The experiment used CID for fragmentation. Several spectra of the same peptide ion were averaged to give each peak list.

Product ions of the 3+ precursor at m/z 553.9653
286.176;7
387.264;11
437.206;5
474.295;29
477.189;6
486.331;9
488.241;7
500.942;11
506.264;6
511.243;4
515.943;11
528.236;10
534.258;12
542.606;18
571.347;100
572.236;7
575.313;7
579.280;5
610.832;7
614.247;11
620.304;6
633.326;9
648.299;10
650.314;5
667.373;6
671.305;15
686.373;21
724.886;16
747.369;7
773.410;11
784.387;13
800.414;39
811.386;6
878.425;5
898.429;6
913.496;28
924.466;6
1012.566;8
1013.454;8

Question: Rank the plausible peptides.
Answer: NPDLAHVLNDPSVLR
ID confidence: 99%

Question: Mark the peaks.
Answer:
387.264 → y3
474.295 → y4
571.347 → y5
286.176 → y5++
686.373 → y6
800.414 → y7
913.496 → y8
1012.566 → y9
575.313 → y10++
610.832 → y11++
667.373 → y12++
724.886 → y13++
773.410 → y14++
515.943 → y14+++
511.243 → b5
648.299 → b6
747.369 → b7
620.304 → a6
437.206 → int(DLAH)
534.258 → int(PDLAH)
633.326 → int(PDLAHV)